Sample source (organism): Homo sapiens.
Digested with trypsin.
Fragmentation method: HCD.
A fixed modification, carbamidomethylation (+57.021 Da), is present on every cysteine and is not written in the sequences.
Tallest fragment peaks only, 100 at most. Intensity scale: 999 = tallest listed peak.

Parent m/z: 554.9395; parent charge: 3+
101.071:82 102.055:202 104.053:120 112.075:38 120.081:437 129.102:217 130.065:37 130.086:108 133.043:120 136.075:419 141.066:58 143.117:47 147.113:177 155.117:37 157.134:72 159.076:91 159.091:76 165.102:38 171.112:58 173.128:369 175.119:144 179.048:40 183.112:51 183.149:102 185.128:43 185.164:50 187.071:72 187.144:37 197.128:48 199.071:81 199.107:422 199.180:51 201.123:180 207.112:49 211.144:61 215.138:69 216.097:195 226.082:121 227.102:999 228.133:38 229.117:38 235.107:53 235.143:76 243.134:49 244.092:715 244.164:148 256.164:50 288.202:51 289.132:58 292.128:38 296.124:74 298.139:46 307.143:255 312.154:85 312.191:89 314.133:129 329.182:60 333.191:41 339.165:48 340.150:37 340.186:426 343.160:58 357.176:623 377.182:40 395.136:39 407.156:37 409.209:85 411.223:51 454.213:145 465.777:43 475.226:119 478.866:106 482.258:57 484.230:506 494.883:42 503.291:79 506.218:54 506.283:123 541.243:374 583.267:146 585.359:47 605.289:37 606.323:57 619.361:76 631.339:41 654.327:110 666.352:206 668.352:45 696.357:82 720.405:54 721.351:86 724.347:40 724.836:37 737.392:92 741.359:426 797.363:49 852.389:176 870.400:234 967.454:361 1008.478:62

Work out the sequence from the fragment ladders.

Precursor neutral mass is 1661.797 Da (m/z 554.9395, charge state 3+).

y series, C-terminal end first, starting from the mass of water plus a proton (19.018):
y1 147.113: +128.095 = K
y2 307.143: +160.030 = C(+57.02)
y3 454.213: +147.070 = F
y4 541.243: +87.030 = S
y5 654.327: +113.084 = L/I
y6 741.359: +87.032 = S
y7 870.400: +129.041 = E
y8 967.454: +97.054 = P
Whole peptide (MH+) minus the last y ion: 695.35 = a gap that this step does not resolve

b ladder as read from the N-terminus, with a proton (1.007) as the base:
b2 244.092: +243.085 = a gap that may be D + Q, or E + N, or G + W (this step gives no order)
b3 357.176: +113.084 = L/I
b5 583.267: +226.091 = a gap that may be E + P (this step gives no order)
b6 696.357: +113.090 = L/I

The steps fix {243.085}L{226.091}LPESLSFCK, where a mass stands for residues that they leave open. L is written for L/I.

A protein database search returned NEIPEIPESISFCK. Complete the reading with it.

243.085: NE, 243.086 by calculation
226.091: PE, 226.095 by calculation
Total: 1661.797 Da calculated, 1661.797 Da from the precursor.

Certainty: 0.99
Identified fragments: {"immonium E": 102.055, "immonium F": 120.081, "y1-H2O": 129.102, "y1-NH3": 130.086, "immonium C(cam)": 133.043, "y1": 147.113, "internal-SI-CO": 173.128, "internal-SI-H2O": 183.112, "internal-IP-CO": 183.149, "internal-PE-CO": 199.107, "internal-SI": 201.123, "internal-SF-CO": 207.112, "internal-IP": 211.144, "internal-EI-CO": 215.138, "a2": 216.097, "b2-H2O": 226.082, "internal-PE": 227.102, "internal-SF": 235.107, "internal-EI": 243.134, "b2": 244.092, "y2-H2O": 289.132, "internal-PES-H2O": 296.124, "y2": 307.143, "internal-PES": 314.133, "a3": 329.182, "b3-H2O": 339.165, "b3-NH3": 340.150, "internal-EIP": 340.186, "b3": 357.176, "internal-SFC": 395.136, "y3": 454.213, "y8-H2O 2+": 475.226, "y8 2+": 484.230, "y4": 541.243, "b5": 583.267, "y10 2+": 605.289, "y5": 654.327, "b6": 696.357, "y6": 741.359, "y7-H2O": 852.389, "y7": 870.400, "y8": 967.454}